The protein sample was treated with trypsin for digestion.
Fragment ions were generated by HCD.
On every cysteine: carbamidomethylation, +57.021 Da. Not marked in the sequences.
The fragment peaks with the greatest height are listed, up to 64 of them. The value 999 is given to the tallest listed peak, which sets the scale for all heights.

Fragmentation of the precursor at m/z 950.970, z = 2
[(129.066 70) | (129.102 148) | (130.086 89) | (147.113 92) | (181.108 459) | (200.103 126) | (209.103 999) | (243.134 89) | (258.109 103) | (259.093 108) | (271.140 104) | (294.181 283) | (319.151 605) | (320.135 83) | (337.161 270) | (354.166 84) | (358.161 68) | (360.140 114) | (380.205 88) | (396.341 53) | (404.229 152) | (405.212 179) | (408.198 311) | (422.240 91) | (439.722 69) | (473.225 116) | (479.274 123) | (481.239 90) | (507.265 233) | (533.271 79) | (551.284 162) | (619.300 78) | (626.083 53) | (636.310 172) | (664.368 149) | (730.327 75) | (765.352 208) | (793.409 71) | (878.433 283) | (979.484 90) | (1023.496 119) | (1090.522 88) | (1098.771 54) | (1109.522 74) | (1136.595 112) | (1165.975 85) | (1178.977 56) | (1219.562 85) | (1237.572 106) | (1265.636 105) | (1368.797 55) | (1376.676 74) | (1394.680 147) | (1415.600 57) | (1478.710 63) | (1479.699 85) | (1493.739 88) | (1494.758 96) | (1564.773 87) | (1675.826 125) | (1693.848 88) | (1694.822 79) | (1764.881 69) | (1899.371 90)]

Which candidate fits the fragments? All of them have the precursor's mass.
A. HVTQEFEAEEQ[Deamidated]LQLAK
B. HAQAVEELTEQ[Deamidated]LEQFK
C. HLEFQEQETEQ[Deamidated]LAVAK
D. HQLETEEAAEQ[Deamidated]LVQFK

The answer is B, HAQAVEELTEQ[Deamidated]LEQFK. Counting the matched b and y ions gives 1 for A, 23 for B, 1 for C and 4 for D.

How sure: secure, 99%
Peak assignments:
mz,ion
129.102,y1-H2O+
130.086,y1-NH3+
147.113,y1+
181.108,a2+
200.103,internal AQ
209.103,b2+
243.134,internal EL
258.109,internal EQ
259.093,internal EE
271.140,internal AQA
294.181,y2+
319.151,b3-H2O+
320.135,b3-NH3+
337.161,b3+
358.161,internal VEE
360.140,internal TEQ[Deamidated]
380.205,a4+
404.229,y3-H2O+
405.212,y3-NH3+
408.198,b4+
422.240,y3+
439.722,b8++
473.225,internal EELT
479.274,a5+
481.239,b9-H2O++
507.265,b5+
533.271,y4-H2O+
551.284,y4+
636.310,b6+
664.368,y5+
765.352,b7+
793.409,y6+
878.433,b8+
979.484,b9+
1023.496,y8+
1090.522,b10-H2O+
1136.595,y9+
1219.562,b11-H2O+
1237.572,b11+
1265.636,y10+
1394.680,y11+
1479.699,b13+
1493.739,y12+
1564.773,y13+